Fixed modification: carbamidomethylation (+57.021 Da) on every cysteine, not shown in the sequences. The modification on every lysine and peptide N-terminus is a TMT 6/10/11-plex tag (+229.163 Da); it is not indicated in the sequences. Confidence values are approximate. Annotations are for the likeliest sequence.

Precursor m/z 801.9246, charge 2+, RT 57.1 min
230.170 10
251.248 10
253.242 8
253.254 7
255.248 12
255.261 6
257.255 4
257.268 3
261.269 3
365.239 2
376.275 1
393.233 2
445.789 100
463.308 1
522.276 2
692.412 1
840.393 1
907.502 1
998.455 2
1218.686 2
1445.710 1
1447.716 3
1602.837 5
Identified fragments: {"376.275": "y1 +K", "463.308": "y2 +S", "692.412": "y5 +SAA", "907.502": "y8 +GSA", "393.233": "b1 +Y", "522.276": "b2 +E", "840.393": "b6", "998.455": "b8 +AS", "365.239": "a1", "1602.837": "precursor", "230.170": "tag ion"}
Sequences that fit:
  YESSGSASAASK - 0.90
PTMs: only the fixed ones
Calculated monoisotopic mass: 1601.8303 Da
Precursor error: +2.7 ppm
Cleavages seen: 8 of 11
Protein: Fructose-bisphosphate aldolase (A0A3Q2CGC9)
Organism: Cyprinodon variegatus
Precursor neutral mass: 1601.835 Da

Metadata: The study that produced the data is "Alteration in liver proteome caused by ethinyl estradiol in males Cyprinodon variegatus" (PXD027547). Species: Cyprinodon variegatus. Sample details: run type: fraction series; material: liver; sex: male; TMT mix: 5 ethinyl estradiol 100 ng/L pools and 5 solvent control (DMSO) pools; time: 7 days exposure. The proteins were cleaved with trypsin. The instrument used was LTQ Orbitrap Elite.